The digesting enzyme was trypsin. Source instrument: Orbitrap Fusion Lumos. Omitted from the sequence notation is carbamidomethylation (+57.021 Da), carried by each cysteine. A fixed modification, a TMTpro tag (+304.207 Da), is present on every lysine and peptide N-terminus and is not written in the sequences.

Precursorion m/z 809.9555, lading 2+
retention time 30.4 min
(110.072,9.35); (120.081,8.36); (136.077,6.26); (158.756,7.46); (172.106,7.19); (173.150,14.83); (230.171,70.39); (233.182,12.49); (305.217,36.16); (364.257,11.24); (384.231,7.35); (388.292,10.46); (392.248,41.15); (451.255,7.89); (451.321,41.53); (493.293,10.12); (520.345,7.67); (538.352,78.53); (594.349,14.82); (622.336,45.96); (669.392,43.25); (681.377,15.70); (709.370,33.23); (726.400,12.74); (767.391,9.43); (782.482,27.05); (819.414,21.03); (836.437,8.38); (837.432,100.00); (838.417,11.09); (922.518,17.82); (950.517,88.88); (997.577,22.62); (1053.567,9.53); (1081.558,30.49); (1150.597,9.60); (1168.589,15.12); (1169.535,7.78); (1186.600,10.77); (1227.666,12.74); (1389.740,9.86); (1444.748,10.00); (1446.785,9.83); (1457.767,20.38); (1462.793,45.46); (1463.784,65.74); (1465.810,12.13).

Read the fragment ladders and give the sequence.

The neutral mass of the precursor (m/z 809.9555, 2+) is 1617.896 Da.

y series, read from the C-terminus, starting from water plus a proton (19.018):
y1 451.321: +432.303 = K(+304.21)
y2 538.352: +87.031 = S
y3 669.392: +131.040 = M
y4 782.482: +113.090 = L/I
y6 997.577: +215.095 = perhaps N + T, or Q + S (order unknown)
y8 1227.666: +230.089 = perhaps E + T, or M + V (order unknown)
Step from the last y ion to MH+: 391.24 = S with the terminal +304.21

b series from the N-terminal end, starting value H+ (1.007):
b1 392.248: +391.241 = S with the terminal +304.21
b2 493.293: +101.045 = T
b3 622.336: +129.043 = E
b4 709.370: +87.034 = S
b5 837.432: +128.062 = Q
b6 950.517: +113.085 = L/I
b7 1081.558: +131.041 = M
b8 1168.589: +87.031 = S
Interval from the last b ion to the full peptide (MH+ less H2O): 432.30 = K(+304.21)

Calculated mass 1617.889 Da; matched peptide STESQLMSK. Note that the steps do not separate L from I.

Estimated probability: 0.99
Assignments: whole tag 305.217, a_1 364.257, b_1 392.248, y_1 451.321, b_2 493.293, y_2-H2O 520.345, y_2 538.352, a_3 594.349, b_3 622.336, y_3 669.392, a_4 681.377, b_4 709.370, y_4 782.482, b_5-H2O 819.414, b_5 837.432, a_6 922.518, b_6 950.517, y_6 997.577, a_7 1053.567, b_7 1081.558, b_8 1168.589, y_8 1227.666